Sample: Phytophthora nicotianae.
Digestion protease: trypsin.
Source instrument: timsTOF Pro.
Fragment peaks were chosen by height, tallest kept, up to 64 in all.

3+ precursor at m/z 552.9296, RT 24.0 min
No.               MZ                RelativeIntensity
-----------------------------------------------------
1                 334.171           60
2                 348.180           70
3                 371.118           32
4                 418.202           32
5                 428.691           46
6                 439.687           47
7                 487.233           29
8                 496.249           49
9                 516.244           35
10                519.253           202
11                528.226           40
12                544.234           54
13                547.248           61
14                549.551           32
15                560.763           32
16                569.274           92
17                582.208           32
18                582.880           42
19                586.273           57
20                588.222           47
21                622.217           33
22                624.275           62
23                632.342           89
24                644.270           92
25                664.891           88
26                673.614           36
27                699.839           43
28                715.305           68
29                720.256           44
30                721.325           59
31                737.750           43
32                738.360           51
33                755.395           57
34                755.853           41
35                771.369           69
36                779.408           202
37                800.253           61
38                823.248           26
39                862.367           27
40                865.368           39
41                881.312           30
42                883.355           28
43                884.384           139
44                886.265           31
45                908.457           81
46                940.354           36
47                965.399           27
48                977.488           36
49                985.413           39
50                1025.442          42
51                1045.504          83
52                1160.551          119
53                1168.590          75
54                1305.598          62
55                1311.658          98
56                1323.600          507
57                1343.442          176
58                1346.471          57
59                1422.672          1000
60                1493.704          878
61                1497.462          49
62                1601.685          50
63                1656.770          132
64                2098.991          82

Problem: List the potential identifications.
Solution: YAVYDHEFLTADGR
Probability correct: 0.99

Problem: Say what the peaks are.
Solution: b3 = 334.171, y4 = 418.202, b7(2+) = 439.687, y5 = 519.253, parent-NH3(3+) = 547.248, b9-H2O(2+) = 560.763, y6 = 632.342, y13-H2O(2+) = 738.360, y7 = 779.408, y8 = 908.457, b8 = 1025.442, y9 = 1045.504, y10 = 1160.551, y11-H2O = 1305.598, y11 = 1323.600, y12 = 1422.672, y13 = 1493.704, parent = 1656.770

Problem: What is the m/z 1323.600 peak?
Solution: The signal at m/z 1323.600 corresponds to y11, namely the last 11 residues (YDHEFLTADGR), charge 1+.